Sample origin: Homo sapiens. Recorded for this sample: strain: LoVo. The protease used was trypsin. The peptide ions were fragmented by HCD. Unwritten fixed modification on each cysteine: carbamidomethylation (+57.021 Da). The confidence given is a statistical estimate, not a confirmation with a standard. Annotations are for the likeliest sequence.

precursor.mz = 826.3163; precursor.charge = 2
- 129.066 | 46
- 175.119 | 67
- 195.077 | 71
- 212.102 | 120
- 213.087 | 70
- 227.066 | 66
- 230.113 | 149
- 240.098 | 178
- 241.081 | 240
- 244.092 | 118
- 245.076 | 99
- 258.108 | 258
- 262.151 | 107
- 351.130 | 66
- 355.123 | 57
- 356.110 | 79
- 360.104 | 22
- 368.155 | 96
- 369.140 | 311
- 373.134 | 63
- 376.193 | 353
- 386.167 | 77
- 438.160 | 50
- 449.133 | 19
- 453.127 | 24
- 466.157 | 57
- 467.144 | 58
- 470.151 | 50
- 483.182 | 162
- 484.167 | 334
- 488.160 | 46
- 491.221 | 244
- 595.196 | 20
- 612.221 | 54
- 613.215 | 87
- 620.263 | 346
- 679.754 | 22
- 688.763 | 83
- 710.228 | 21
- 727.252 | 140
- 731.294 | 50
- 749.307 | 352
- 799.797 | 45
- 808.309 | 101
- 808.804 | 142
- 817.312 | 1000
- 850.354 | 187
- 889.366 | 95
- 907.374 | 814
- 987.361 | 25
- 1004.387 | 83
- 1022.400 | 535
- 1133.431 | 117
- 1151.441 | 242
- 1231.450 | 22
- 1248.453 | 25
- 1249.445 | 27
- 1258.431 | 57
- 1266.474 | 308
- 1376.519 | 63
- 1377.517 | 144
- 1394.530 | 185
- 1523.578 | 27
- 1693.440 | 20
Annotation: prec-H2O++ 817.312, y8 907.374, y9 1022.400, y3 376.193, y6 749.307, y5 620.263, b4-NH3 484.167, b3-NH3 369.140, y11 1266.474, b2 258.108, y4 491.221, y10 1151.441, b2-NH3 241.081, y7 850.354, y12 1394.530, b2-H2O 240.098, b4-H2O 483.182, a2 230.113, b6-H2O 727.252, QD internal 244.092, y10-H2O 1133.431, y2 262.151, DE internal 245.076, b3-H2O 368.155, y8-H2O 889.366, b5-NH3 613.215, y12-H2O++ 688.763, y9-H2O 1004.387, b3 386.167, y1 175.119, DE-H2O internal 227.066, y12-H2O 1376.519, EQD internal 373.134, EQD-H2O internal 355.123, b11-H2O 1258.431, b5-H2O 612.221, y6-H2O 731.294, QDED internal 488.160, y13 1523.578, y11-NH3 1249.445, y11-H2O 1248.453, DED internal 360.104
Peptide: QEQDEDGTEEDNSR
Estimated probability: 90%
Next best: -
Molecular formula: C61H94N20O34; Precursor error: -3.7 ppm; Intensity explained: 86%; Source protein: Partitioning defective 3 homolog (PARD3, Q8TEW0); Residues: 236-249; Species: Homo sapiens; Neutral mass: 1650.618 Da; Residues whose order the peaks leave open: none